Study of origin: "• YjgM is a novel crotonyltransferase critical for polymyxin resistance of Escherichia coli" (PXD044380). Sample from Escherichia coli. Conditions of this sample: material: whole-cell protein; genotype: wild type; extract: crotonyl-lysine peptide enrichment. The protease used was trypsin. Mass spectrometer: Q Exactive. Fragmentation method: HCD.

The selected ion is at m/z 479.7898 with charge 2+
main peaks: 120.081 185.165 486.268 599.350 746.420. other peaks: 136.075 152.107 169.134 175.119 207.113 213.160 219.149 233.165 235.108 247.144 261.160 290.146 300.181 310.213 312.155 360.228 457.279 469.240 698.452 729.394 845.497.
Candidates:
#1 LVFLK[Crotonyl]DR, probability 99%
Chemical formula: C46H75N11O11 | Precursor mass error: +0.3 ppm | Explained intensity: 88% | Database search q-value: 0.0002 | From protein: Outer membrane protein assembly factor BamD (bamD, P0AC04) | Taxon: Escherichia coli | Observed mass: 957.565 Da
Fragment matches: y5 746.420; a2 185.165; imm. F 120.081; y3 486.268; y4 599.350; y1 175.119; b2 213.160; internal FL-CO 233.165; y3-NH3 469.240; internal FLK[Crotonyl] 457.279; y2 290.146; internal K[Crotonyl]D 312.155; y5-NH3 729.394; internal FL 261.160; b3 360.228; internal VF-CO 219.149; internal LK[Crotonyl] 310.213; y4++ 300.181; internal VF 247.144